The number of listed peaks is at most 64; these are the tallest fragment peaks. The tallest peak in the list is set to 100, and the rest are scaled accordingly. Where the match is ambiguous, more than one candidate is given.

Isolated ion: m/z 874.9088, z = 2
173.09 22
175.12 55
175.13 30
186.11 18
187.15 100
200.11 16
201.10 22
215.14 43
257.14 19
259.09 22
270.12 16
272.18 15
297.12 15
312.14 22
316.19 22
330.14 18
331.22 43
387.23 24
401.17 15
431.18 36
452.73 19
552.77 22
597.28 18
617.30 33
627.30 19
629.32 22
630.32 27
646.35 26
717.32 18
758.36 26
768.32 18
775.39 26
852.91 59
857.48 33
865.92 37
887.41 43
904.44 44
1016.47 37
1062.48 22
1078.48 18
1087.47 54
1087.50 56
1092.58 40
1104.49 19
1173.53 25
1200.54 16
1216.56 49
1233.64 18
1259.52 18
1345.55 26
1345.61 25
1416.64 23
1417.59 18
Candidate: TLTAEEAEEEWERR
ID confidence: 99%
Modified residues: none | Formula: C73H113N21O29 | Intensity explained: 53% | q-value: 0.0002 | Protein: General transcription factor IIF subunit 1 (GTF2F1, P35269) | Residues: 154-167 | Organism: Homo sapiens | Order not fixed by the main ion series: T1-L2, A7-E8, W11-E12
Interpreted peaks:
175.12,y1+
331.22,y2+
646.35,y4+
775.39,y5+
904.44,y6+
1104.49,y8+
552.77,y8++
717.32,y11++
215.14,b2+
316.19,b3+
387.23,b4+
629.32,y4-NH3+
758.36,y5-NH3+
887.41,y6-NH3+
1016.47,y7-NH3+
1087.47,y8-NH3+
1345.55,y10-NH3+
1416.64,y11-NH3+
627.30,b6-H2O+
187.15,a2+
865.92,parent-H2O++
173.09,internal TA
401.17,internal AEEA
431.18,internal TAEE

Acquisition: The sample originates from Homo sapiens. Shotgun proteome profiling of a human induced pluripotent stem cell line using a long monolithic silica C18 column without prefractionation. Replicate injections were measured to build a protein database; no experimental comparison is designed. Sample conditions: material: induced pluripotent stem cells; strain: 32R1-P32. Enzyme used for proteolysis: trypsin. Spectra were acquired on TripleTOF 5600.